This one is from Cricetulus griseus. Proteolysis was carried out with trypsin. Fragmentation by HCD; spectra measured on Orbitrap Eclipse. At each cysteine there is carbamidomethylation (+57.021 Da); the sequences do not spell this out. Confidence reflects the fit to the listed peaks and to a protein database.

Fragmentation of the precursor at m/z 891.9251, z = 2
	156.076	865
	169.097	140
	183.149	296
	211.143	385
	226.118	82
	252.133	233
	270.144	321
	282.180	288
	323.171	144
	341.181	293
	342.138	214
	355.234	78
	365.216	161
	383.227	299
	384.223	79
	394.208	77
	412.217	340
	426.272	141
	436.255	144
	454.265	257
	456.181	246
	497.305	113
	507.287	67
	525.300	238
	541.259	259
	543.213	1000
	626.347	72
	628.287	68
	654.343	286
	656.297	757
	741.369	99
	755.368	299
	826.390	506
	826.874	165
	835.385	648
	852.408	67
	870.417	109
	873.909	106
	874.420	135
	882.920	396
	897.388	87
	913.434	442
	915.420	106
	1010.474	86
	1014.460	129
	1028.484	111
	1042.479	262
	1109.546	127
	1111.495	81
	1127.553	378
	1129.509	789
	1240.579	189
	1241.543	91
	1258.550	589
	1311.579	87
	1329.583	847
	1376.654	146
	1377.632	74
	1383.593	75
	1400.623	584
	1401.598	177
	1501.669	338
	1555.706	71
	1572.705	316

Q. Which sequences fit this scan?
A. LPATAAESESAVISNGEH [0.99]

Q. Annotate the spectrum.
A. 156.076 is y1; 342.138 is y3; 456.181 is y4; 543.213 is y5; 656.297 is y6; 755.368 is y7; 913.434 is y9; 1042.479 is y10; 1129.509 is y11; 1258.550 is y12; 1329.583 is y13; 1400.623 is y14; 1501.669 is y15; 1572.705 is y16; 835.385 is y17^2; 211.143 is b2; 282.180 is b3; 383.227 is b4; 454.265 is b5; 525.300 is b6; 654.343 is b7; 741.369 is b8; 870.417 is b9; 1028.484 is b11; 1127.553 is b12; 1111.495 is y11-18; 1311.579 is y13-18; 1383.593 is y14-17; 826.874 is y17-17^2; 365.216 is b4-18; 436.255 is b5-18; 507.287 is b6-18; 852.408 is b9-18; 1010.474 is b11-18; 1109.546 is b12-18; 183.149 is a2; 355.234 is a4; 426.272 is a5; 497.305 is a6; 626.347 is a7; 882.920 is precursor-18^2; 169.097 is internal PA; 252.133 is internal PAT-18; 270.144 is internal PAT; 341.181 is internal PATA; 412.217 is internal PATAA; 541.259 is internal PATAAE

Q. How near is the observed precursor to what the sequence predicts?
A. From the calculated m/z, 891.9289, an error of -4.2 ppm follows.

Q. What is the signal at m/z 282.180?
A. Peak at m/z 282.180, assigned b3: the first 3 residues (LPA), charge 1+.

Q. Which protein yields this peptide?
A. Hydroxymethylglutaryl-CoA synthase, cytoplasmic (HMGCS1, P13704), residues 503 to 520.

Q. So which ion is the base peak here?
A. It is y5 at m/z 543.213: the last 5 residues (SNGEH), charge 1+.